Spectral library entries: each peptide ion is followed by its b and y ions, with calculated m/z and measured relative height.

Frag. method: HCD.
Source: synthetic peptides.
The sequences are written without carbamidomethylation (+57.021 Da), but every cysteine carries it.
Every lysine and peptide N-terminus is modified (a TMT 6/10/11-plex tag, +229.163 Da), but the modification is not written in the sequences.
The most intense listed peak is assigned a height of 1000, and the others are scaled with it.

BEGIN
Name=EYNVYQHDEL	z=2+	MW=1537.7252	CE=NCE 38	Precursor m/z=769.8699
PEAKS
1026.509 : 390 b6
898.451 : 550 b5
735.387 : 1000 b4
704.323 : 50 b9^2
639.801 : 210 b8^2
636.319 : 930 b3
582.288 : 50 b7^2
522.276 : 170 b2
513.230 : 210 y4
359.213 : 200 b1
END

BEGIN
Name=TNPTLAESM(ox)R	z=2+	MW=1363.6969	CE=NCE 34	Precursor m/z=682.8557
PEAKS
1043.557 : 222 b8
1034.494 : 111 y9
956.525 : 889 b7
920.451 : 222 y8
827.482 : 333 b6
756.445 : 444 b5
643.361 : 333 b4
445.261 : 1000 b2
409.186 : 333 y3
331.218 : 778 b1
175.119 : 444 y1
END

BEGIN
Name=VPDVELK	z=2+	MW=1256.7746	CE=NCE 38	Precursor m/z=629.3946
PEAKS
929.551 : 540 y6
882.513 : 20 b6
832.498 : 50 y5
769.429 : 70 b5
717.471 : 230 y4
640.387 : 30 b4
618.402 : 140 y3
541.318 : 210 b3
489.360 : 270 y2
465.279 : 30 y6^2
426.291 : 10 b2
376.276 : 340 y1
329.239 : 1000 b1
END

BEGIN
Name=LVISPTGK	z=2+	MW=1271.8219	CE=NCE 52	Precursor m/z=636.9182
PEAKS
831.514 : 10 y6
718.430 : 60 y5
642.439 : 30 b4
631.398 : 120 y4
555.407 : 80 b3
534.345 : 60 y3
442.323 : 450 b2
433.297 : 150 y2
376.276 : 100 y1
343.254 : 1000 b1
END

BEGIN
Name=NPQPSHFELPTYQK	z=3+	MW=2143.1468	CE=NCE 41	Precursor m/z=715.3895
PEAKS
1254.693 : 30 y8
1166.579 : 20 b8
1107.625 : 40 y7
978.582 : 100 y6
890.468 : 140 b6
865.498 : 810 y5
768.445 : 270 y4
753.409 : 890 b5
667.398 : 350 y3
666.377 : 30 b4
640.335 : 30 b9^2
583.793 : 330 b8^2
569.324 : 1000 b3
519.272 : 220 b7^2
504.334 : 360 y2
445.738 : 600 b6^2
441.266 : 60 b2
433.253 : 20 y5^2
376.276 : 570 y1
344.213 : 630 b1
END